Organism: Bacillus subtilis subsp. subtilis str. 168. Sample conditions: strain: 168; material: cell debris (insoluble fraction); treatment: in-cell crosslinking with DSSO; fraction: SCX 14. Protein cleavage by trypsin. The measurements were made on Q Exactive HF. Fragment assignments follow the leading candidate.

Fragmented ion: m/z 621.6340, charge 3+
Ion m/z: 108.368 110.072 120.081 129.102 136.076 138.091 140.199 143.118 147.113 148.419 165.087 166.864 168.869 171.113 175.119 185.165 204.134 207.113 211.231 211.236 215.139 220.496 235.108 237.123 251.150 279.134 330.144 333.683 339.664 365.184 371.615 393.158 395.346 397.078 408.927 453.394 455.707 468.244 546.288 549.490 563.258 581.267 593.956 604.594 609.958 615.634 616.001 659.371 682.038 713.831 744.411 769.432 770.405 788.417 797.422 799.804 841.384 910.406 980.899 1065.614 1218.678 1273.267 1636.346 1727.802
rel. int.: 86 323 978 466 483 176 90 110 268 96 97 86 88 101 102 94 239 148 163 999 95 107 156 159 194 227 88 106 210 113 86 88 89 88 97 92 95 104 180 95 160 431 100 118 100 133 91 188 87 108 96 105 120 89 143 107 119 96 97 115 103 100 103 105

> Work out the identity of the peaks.
imm H = 110.072, imm F = 120.081, y1-H2O = 129.102, imm Y = 136.076, y1 = 147.113, y2 = 204.134, b6++ = 339.664, b8-H2O++ = 455.707, y8++ = 468.244, y5 = 546.288, b5-H2O = 563.258, b5 = 581.267, precursor-H2O+++ = 615.634, y6 = 659.371, y7-H2O = 770.405, y7 = 788.417, b7 = 841.384, b8-H2O = 910.406

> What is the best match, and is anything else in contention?
NHESLPYSFELDNIGK - firm

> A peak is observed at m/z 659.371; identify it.
Identity of m/z 659.371: y6 - the last 6 residues (LDNIGK), charge 1+.

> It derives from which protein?
Uncharacterized membrane protein YobI (yobI, O34784), residues 628 to 643.

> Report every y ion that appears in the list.
y1, y2, y5, y6, y7 and y8.

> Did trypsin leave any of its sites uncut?
No missed sites.